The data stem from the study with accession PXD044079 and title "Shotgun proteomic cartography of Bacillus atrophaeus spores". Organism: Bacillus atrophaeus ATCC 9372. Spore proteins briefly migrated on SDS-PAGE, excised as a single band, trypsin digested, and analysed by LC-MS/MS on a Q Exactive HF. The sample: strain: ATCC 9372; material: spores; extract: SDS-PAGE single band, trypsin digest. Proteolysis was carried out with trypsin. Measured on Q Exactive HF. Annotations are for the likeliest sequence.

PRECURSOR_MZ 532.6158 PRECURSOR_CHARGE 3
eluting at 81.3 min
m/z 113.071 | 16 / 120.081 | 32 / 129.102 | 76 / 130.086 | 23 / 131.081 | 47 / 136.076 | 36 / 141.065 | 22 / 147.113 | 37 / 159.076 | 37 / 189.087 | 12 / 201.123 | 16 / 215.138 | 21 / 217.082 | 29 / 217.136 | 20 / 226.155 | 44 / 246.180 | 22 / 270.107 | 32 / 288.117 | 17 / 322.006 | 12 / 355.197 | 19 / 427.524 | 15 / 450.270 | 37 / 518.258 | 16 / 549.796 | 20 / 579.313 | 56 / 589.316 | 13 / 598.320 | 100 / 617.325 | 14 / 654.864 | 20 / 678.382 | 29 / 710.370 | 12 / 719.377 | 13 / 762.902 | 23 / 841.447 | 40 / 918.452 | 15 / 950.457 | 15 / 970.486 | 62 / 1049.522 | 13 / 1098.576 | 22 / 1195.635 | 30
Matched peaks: immonium F 120.081; y1-H2O 129.102; y1-NH3 130.086; a2 131.081; immonium Y 136.076; b2-H2O 141.065; y1 147.113; b2 159.076; internal-SE-CO 189.087; internal-SE 217.082; internal-PK 226.155; y2 246.180; b3-H2O 270.107; b3 288.117; internal-PKE 355.197; y4 450.270; internal-PKEY 518.258; y9²⁺ 549.796; y5 579.313; y10-H2O²⁺ 589.316; y10²⁺ 598.320; internal-PKEYV 617.325; y11²⁺ 654.864; y6 678.382; y12-H2O²⁺ 710.370; y12²⁺ 719.377; y13²⁺ 762.902; y7 841.447; b8 918.452; y8 970.486; y9 1098.576; y10 1195.635
Putative IDs:
1. ASELPKEYVEGFVK (prob. 99%)
PTMs: none
Elemental formula: C74H114N16O23
Mass error: +0.8 ppm
Explained intensity: 89%
Bonds covered: 12 of 13
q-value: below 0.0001
Protein match: Leucine--tRNA ligase (leuS, A0ABM5M0D6)
Species: Bacillus atrophaeus